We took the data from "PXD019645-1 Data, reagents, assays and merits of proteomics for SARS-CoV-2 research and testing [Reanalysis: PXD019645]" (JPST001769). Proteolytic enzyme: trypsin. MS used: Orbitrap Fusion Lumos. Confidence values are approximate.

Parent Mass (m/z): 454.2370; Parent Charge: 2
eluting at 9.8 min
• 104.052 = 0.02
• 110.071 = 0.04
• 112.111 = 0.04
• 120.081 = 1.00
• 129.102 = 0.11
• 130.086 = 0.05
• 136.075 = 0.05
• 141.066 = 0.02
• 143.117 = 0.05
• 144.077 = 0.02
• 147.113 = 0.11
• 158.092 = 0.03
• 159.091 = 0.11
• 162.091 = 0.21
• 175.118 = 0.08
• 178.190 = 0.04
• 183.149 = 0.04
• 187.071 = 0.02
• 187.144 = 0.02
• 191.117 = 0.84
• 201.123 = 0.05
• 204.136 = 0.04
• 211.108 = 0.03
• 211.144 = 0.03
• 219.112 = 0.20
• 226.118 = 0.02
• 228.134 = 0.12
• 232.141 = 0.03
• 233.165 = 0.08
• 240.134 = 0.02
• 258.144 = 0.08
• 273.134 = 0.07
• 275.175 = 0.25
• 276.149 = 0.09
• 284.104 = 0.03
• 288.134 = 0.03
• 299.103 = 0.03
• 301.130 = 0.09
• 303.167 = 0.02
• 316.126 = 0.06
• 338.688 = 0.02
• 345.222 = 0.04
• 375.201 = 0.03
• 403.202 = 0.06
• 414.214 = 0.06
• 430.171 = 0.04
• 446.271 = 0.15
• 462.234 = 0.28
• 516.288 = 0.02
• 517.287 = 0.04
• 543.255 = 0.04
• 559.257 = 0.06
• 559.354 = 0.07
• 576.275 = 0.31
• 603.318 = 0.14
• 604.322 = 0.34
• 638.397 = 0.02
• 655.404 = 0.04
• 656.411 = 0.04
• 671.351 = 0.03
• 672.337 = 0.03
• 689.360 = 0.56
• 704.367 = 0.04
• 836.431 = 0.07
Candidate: AFLNWEK
Chance of being right: 98%
Precursor error: -0.6 ppm
Share of listed intensity explained: 63%
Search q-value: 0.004
Order taken from the database: W5-E6
Matched peaks:
• 104.052 = 0.02 n/a
• 110.071 = 0.04 n/a
• 112.111 = 0.04 n/a
• 120.081 = 1.00 immonium F
• 129.102 = 0.11 y(1)-H2O
• 130.086 = 0.05 y(1)-NH3
• 136.075 = 0.05 n/a
• 141.066 = 0.02 n/a
• 143.117 = 0.05 n/a
• 144.077 = 0.02 n/a
• 147.113 = 0.11 y(1)
• 158.092 = 0.03 n/a
• 159.091 = 0.11 immonium W
• 162.091 = 0.21 n/a
• 175.118 = 0.08 n/a
• 178.190 = 0.04 n/a
• 183.149 = 0.04 n/a
• 187.071 = 0.02 n/a
• 187.144 = 0.02 n/a
• 191.117 = 0.84 a(2)
• 201.123 = 0.05 n/a
• 204.136 = 0.04 n/a
• 211.108 = 0.03 n/a
• 211.144 = 0.03 n/a
• 219.112 = 0.20 b(2)
• 226.118 = 0.02 n/a
• 228.134 = 0.12 LN internal
• 232.141 = 0.03 n/a
• 233.165 = 0.08 n/a
• 240.134 = 0.02 n/a
• 258.144 = 0.08 y(2)-H2O
• 273.134 = 0.07 NW-CO internal
• 275.175 = 0.25 n/a
• 276.149 = 0.09 n/a
• 284.104 = 0.03 n/a
• 288.134 = 0.03 WE-CO internal
• 299.103 = 0.03 n/a
• 301.130 = 0.09 NW internal
• 303.167 = 0.02 n/a
• 316.126 = 0.06 WE internal
• 338.688 = 0.02 n/a
• 345.222 = 0.04 n/a
• 375.201 = 0.03 FLN internal
• 403.202 = 0.06 n/a
• 414.214 = 0.06 LNW internal
• 430.171 = 0.04 NWE internal
• 446.271 = 0.15 n/a
• 462.234 = 0.28 y(3)
• 516.288 = 0.02 n/a
• 517.287 = 0.04 n/a
• 543.255 = 0.04 LNWE internal
• 559.257 = 0.06 n/a
• 559.354 = 0.07 n/a
• 576.275 = 0.31 y(4)
• 603.318 = 0.14 n/a
• 604.322 = 0.34 n/a
• 638.397 = 0.02 n/a
• 655.404 = 0.04 n/a
• 656.411 = 0.04 n/a
• 671.351 = 0.03 y(5)-H2O
• 672.337 = 0.03 y(5)-NH3
• 689.360 = 0.56 y(5)
• 704.367 = 0.04 n/a
• 836.431 = 0.07 y(6)